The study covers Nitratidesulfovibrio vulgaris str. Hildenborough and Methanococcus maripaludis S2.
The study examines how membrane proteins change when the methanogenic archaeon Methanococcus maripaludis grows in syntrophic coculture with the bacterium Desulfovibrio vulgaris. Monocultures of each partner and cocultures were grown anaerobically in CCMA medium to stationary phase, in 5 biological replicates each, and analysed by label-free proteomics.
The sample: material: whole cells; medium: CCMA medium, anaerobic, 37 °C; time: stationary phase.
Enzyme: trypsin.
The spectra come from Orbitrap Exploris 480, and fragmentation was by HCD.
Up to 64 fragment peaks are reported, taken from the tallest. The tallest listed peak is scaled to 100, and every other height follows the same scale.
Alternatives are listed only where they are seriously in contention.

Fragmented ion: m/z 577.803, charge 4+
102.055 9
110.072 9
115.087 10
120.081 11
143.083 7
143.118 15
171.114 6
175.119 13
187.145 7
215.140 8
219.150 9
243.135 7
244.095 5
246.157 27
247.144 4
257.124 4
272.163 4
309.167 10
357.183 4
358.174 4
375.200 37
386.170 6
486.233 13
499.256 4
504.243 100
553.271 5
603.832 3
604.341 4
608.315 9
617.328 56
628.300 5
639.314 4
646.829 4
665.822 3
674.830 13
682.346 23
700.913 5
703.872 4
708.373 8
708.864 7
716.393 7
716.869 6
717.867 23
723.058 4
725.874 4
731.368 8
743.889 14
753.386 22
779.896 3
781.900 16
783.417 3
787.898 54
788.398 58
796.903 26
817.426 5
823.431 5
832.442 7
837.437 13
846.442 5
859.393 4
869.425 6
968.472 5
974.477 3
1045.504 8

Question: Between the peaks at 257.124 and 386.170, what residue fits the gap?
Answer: The distance between the peaks is 129.046, which fits the residue mass of glutamate (E), 129.043.

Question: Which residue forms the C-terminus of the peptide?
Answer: R (arginine).

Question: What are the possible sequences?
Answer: AANELEKLLDHEAASVLEEAR
Match confidence: very high

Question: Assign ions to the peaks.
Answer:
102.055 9 E immonium
110.072 9 H immonium
115.087 10 a_2+
120.081 11 unassigned
143.083 7 b_2+
143.118 15 unassigned
171.114 6 unassigned
175.119 13 y_1+
187.145 7 unassigned
215.140 8 int EL-CO
219.150 9 unassigned
243.135 7 int EL
244.095 5 int NE
246.157 27 y_2+
247.144 4 unassigned
257.124 4 b_3+
272.163 4 unassigned
309.167 10 y_5++
357.183 4 unassigned
358.174 4 y_3-NH3+
375.200 37 y_3+
386.170 6 b_4+
486.233 13 y_4-H2O+
499.256 4 b_5+
504.243 100 y_4+
553.271 5 unassigned
603.832 3 unassigned
604.341 4 unassigned
608.315 9 unassigned
617.328 56 y_5+
628.300 5 b_6+
639.314 4 unassigned
646.829 4 unassigned
665.822 3 unassigned
674.830 13 unassigned
682.346 23 b_12++
700.913 5 unassigned
703.872 4 unassigned
708.373 8 unassigned
708.864 7 b_13-H2O++
716.393 7 y_6+
716.869 6 unassigned
717.867 23 b_13++
723.058 4 unassigned
725.874 4 unassigned
731.368 8 unassigned
743.889 14 unassigned
753.386 22 b_14++
779.896 3 unassigned
781.900 16 unassigned
783.417 3 unassigned
787.898 54 b_15-H2O++
788.398 58 b_15-H2O++ isotope
796.903 26 b_15++
817.426 5 unassigned
823.431 5 unassigned
832.442 7 y_15-NH3++
837.437 13 b_16-H2O++
846.442 5 b_16++
859.393 4 unassigned
869.425 6 unassigned
968.472 5 unassigned
974.477 3 unassigned
1045.504 8 unassigned

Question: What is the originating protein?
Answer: Glutamine synthetase, type III (glnN, Q72CM5, Nitratidesulfovibrio vulgaris), residues 665 to 685.